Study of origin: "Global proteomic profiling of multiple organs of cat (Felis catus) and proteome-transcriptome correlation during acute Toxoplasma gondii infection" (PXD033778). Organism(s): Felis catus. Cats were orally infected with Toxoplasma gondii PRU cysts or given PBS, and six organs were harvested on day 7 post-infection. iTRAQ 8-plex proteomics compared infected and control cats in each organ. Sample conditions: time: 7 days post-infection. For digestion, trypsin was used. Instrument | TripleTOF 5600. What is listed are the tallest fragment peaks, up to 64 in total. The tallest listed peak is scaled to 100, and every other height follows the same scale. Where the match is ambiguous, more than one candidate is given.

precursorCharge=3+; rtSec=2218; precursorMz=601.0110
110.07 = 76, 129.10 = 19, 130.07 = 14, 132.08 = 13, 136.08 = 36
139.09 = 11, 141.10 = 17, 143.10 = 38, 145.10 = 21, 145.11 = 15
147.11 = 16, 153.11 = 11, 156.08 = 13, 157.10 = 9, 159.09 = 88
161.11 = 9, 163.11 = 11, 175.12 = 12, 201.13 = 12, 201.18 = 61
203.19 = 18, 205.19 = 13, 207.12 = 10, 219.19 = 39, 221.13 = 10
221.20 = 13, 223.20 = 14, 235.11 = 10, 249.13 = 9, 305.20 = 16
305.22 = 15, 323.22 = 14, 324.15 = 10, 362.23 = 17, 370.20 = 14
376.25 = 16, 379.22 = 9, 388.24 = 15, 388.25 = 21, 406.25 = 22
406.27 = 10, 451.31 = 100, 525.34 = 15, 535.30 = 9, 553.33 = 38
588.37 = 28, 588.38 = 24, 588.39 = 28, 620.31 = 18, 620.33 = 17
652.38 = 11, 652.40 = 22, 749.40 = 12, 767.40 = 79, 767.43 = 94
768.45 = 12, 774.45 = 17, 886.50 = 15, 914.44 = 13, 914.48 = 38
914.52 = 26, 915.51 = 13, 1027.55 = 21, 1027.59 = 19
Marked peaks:
ion	m/z
y1	451.31
y2	588.38
y3	774.45
b1	406.25
b2	553.33
b3	652.40
b4	767.43
b5	914.48
b6	1027.59
y3-17(2+)	379.22
b4-18	749.40
a2	525.34
a5	886.50
immonium H	110.07
immonium W	159.09
Putative peptide: (+304.21)-TFVDFLWHK(+304.21), 99%
Modified residues: an iTRAQ 8-plex tag on the N-terminus and an iTRAQ 8-plex tag on K9 | Chemical formula: C74[13C]14H129N19[15N]2O19 | Calculated mass: 1800.0184 Da | Share of listed intensity explained: 40% | Bonds covered: 8 of 8 | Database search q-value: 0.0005 | Taxon: Felis catus | Measured neutral mass: 1800.011 Da | Order not fixed by the main ion series: none